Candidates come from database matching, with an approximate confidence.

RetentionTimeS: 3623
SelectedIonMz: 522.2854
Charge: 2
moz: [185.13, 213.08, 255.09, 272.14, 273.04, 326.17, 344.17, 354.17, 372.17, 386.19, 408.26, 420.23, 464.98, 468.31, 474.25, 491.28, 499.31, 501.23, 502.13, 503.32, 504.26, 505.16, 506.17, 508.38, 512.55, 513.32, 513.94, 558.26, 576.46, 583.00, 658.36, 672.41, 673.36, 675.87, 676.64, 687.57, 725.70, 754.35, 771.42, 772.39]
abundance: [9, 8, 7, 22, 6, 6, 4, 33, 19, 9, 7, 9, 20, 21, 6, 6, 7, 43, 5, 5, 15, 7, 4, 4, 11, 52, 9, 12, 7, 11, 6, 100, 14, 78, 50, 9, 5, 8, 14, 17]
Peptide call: GGGTVFGPVPR 99%
Chemical formula: C47H74N14O13 | Calculated mass: 1042.5560 Da | Explained intensity: 55% | Bond coverage: 5 of 10 | Protein: Large ribosomal subunit protein uL4 (rplD, A0A7V9Z9Y2) | Protein positions: 85-95 | Taxon: Thermaerobacillus caldiproteolyticus | Observed mass: 1042.556 Da
Ions assigned: 272.14 = y(2); 344.17 = a(5); 354.17 = b(5)-H2O or y(3)-NH3; 372.17 = b(5); 386.19 = y(7)(2+); 468.31 = y(4); 491.28 = a(6); 501.23 = b(6)-H2O; 502.13 = b(6)-H2O 13C; 508.38 = y(5)-NH3; 513.32 = prec-H2O(2+); 558.26 = b(7)-H2O; 672.41 = y(6); 673.36 = b(8); 771.42 = y(7); 772.39 = b(9)

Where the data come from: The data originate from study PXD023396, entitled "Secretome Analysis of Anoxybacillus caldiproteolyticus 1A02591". Sample origin: Thermaerobacillus caldiproteolyticus. Experimental condition: strain: 1A02591; material: culture supernatant (secretome); medium: casein medium (0.3% casein, 0.2% yeast extract, artificial seawater, pH 7.5); time: 12 h growth at 55°C; extract: TCA/acetone precipitated proteins, trypsin digest; genome: JAEILW000000000. Digested with trypsin. These are CID spectra acquired on LTQ Orbitrap Elite. Fragments were measured at unit resolution, so match them within 0.5 m/z.